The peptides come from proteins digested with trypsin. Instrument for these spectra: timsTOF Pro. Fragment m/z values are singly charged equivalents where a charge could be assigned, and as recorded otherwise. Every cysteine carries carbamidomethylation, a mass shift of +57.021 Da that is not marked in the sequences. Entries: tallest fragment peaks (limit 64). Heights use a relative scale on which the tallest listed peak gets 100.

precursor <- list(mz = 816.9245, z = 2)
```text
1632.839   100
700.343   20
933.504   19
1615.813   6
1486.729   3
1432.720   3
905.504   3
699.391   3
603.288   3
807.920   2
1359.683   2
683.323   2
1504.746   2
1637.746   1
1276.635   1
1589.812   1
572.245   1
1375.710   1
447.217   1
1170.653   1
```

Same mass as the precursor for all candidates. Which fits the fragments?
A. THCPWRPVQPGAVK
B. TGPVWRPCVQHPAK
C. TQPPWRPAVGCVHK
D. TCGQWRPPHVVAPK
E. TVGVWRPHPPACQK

TVGVWRPHPPACQK, listed as E. Series b and y, matched ions: 1 for A, 1 for B, 1 for C, 1 for D and 8 for E.

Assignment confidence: confident, 99%
Fragment annotation: 603.288 is y5 | 683.323 is y6-17 | 699.391 is b6 | 700.343 is y6 | 807.920 is prec-18(2+) | 905.504 is a8 | 933.504 is b8 | 1276.635 is y10 | 1375.710 is y11 | 1432.720 is y12 | 1486.729 is b13 | 1632.839 is prec